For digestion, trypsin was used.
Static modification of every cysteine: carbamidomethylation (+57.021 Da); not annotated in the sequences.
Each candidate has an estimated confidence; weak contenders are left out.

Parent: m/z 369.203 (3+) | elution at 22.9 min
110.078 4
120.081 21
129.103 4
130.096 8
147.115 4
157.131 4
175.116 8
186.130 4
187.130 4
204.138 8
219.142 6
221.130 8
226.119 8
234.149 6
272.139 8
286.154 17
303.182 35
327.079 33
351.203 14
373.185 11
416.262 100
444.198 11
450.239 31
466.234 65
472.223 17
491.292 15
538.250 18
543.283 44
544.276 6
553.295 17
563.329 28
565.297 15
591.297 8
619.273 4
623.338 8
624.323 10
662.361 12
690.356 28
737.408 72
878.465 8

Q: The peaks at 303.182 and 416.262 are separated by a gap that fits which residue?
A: The peaks are 113.080 apart, matching leucine or isoleucine (L/I) with residue mass 113.084.

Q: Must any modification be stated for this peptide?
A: No, none to report.

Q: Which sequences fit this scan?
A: VKEDAFLQR (secure, 99%)

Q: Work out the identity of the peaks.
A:
175.116  y1
303.182  y2
416.262  y3
563.329  y4
878.465  y7
472.223  b4
543.283  b5
272.139  b5++
690.356  b6
466.234  b8++
286.154  y2-NH3
553.295  p++
120.081  Imm-F